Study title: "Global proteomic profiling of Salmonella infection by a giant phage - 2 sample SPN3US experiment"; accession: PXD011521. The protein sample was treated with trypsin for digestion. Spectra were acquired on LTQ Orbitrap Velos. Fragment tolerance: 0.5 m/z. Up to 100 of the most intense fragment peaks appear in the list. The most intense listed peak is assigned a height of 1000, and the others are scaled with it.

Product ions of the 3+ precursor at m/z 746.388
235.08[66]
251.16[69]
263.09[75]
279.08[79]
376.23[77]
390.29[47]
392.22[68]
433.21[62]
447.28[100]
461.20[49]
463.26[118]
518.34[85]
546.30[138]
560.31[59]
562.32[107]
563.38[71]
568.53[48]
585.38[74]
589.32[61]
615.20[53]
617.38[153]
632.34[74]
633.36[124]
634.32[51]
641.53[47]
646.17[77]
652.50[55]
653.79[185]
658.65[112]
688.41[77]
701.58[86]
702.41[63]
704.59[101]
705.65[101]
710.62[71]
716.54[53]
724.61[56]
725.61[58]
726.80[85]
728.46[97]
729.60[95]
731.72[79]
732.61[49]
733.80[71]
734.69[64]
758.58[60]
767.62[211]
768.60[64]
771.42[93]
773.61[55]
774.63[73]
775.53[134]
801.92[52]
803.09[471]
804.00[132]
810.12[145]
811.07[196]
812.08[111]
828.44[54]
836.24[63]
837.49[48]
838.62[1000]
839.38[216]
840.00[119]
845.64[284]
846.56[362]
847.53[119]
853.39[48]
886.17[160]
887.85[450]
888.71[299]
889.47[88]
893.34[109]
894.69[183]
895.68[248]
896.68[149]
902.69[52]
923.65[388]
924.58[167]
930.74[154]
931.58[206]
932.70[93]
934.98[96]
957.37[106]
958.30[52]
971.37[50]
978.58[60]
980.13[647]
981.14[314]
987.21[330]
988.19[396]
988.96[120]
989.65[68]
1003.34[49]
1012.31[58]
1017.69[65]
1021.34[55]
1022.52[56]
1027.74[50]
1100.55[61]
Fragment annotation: none made
Proposed peptide: unassigned
Precursor neutral mass: 2236.142 Da